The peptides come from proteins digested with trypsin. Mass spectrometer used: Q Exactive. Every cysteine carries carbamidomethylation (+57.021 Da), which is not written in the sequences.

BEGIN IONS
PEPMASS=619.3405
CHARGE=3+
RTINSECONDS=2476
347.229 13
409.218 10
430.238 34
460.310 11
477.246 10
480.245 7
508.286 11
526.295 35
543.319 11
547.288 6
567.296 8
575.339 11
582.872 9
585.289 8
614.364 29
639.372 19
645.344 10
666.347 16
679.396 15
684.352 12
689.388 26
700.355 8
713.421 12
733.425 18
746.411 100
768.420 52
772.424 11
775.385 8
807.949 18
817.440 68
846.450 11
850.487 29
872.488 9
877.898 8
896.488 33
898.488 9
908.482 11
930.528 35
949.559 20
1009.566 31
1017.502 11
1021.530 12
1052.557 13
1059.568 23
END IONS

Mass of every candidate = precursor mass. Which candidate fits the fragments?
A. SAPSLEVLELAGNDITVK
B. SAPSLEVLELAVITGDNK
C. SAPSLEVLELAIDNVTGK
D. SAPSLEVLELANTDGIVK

Candidate A.

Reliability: high, 99%
Fragment matches: y3 347.229; y4 460.310; y5 575.339; y6 689.388; y7 746.411; y8 817.440; y8^2+ 409.218; y9 930.528; y10 1059.568; b6 585.289; b7 684.352; b7-H2O 666.347; b9-H2O 908.482; internal PSLEVL 639.372